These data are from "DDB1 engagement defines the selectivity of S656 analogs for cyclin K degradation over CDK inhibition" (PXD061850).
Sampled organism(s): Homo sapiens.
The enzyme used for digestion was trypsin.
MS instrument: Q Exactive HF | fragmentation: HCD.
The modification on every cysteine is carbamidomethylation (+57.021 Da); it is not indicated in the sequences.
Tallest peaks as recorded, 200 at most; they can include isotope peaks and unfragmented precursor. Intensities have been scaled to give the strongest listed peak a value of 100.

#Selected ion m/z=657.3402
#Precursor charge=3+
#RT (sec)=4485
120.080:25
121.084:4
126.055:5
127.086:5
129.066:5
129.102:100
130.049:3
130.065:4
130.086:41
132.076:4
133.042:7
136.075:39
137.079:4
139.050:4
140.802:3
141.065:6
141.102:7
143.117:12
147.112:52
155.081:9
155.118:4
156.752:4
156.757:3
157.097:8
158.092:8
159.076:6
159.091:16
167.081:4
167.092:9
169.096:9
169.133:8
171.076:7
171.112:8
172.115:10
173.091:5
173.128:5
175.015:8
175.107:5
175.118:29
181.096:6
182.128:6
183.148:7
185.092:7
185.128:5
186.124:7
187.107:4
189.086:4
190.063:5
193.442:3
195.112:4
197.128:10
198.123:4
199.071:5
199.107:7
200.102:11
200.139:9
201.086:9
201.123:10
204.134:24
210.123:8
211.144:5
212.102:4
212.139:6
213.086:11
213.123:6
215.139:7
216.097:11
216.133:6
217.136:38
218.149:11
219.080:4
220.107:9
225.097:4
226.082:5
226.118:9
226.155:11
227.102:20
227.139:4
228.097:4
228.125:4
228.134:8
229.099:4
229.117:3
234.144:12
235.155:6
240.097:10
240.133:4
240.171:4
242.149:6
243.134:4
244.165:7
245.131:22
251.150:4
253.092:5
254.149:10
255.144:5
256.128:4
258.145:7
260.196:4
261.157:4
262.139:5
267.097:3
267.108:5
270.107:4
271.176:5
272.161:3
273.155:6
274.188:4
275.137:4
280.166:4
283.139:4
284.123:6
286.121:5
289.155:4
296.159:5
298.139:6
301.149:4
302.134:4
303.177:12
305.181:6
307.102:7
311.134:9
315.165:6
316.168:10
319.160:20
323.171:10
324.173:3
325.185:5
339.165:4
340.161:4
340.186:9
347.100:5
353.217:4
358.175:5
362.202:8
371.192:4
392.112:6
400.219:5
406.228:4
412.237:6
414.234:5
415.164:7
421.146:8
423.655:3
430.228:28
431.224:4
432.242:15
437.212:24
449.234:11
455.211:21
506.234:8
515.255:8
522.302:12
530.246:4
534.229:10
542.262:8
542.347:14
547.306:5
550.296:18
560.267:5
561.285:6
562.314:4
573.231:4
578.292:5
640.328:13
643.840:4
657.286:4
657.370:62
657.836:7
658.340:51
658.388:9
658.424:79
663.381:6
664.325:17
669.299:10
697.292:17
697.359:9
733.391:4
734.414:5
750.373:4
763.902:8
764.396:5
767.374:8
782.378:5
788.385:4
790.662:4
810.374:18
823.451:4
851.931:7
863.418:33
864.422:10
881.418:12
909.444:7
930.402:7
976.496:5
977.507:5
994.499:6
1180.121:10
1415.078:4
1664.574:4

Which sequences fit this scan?
- MLAEPPQNLIAQSQSGTGK, probability 0.99

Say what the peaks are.
147.112 -> y1, 204.134 -> y2, 305.181 -> y3, 362.202 -> y4, 449.234 -> y5, 664.325 -> y7, 863.418 -> y9, 976.496 -> y10, 245.131 -> b2, 316.168 -> b3, 542.262 -> b5, 767.374 -> b7, 881.418 -> b8, 994.499 -> b9, 129.102 -> y1-18, 130.086 -> y1-17, 186.124 -> y2-18, 187.107 -> y2-17, 173.091 -> y4-17^2, 431.224 -> y5-18, 560.267 -> y6-17, 217.136 -> a2, 216.097 -> internal-GTG, 298.139 -> internal-AEP, 323.171 -> internal-PPQ, 340.161 -> internal-PQN, 400.219 -> internal-IAQS, 437.212 -> internal-PPQN, 550.296 -> internal-PPQNL, 663.381 -> internal-PPQNLI, 324.173 -> internal-PPQ 13C, 864.422 -> y9 13C, 977.507 -> y10 13C

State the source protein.
ATP-dependent RNA helicase DDX19A (DDX19A, Q9NUU7), residues 125 to 143 (other genes whose proteins hold it: 1).

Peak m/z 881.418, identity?
For m/z 881.418, the assignment is b8: the first 8 residues (MLAEPPQN), charge 1+.

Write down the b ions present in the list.
b2, b3, b5, b7, b8 and b9.